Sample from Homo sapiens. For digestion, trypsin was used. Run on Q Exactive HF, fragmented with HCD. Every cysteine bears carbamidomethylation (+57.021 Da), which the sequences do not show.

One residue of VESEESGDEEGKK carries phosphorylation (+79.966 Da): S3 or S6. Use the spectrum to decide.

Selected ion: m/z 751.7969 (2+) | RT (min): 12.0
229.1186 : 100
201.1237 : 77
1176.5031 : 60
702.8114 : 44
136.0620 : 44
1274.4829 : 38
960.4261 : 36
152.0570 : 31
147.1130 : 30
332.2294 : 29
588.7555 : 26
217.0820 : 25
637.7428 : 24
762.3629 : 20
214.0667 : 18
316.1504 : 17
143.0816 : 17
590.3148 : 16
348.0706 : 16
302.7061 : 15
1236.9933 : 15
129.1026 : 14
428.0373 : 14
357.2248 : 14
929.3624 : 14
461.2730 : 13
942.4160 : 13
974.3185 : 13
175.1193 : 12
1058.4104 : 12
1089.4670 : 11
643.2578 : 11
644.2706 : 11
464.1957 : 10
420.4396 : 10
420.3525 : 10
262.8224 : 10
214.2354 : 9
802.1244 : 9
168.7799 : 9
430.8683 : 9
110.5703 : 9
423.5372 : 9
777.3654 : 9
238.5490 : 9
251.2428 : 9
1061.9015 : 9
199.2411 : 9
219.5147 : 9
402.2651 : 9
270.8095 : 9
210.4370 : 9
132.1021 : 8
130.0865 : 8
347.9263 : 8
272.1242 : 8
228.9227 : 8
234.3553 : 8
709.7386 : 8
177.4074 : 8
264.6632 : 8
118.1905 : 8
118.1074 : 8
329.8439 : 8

With the modification on S6 there is a fit to b3 at 316.1504, y8 at 929.3624 and y9 at 1058.4104; with it on S3 there is not. The modification sits at S6, so the peptide is VESEES[Phospho]GDEEGKK.

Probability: 99%
Assignments:
147.1130	y1
332.2294	y3
461.2730	y4
590.3148	y5
762.3629	y7
929.3624	y8
1058.4104	y9
1274.4829	y11
637.7428	y11^2+
229.1186	b2
316.1504	b3
129.1026	y1-H2O
130.0865	y1-NH3
960.4261	y9-H3PO4
1089.4670	y10-H3PO4
1176.5031	y11-H3PO4
588.7555	y11-H3PO4^2+
643.2578	b6-H3PO4
201.1237	a2
702.8114	precursor-H3PO4^2+
217.0820	int ES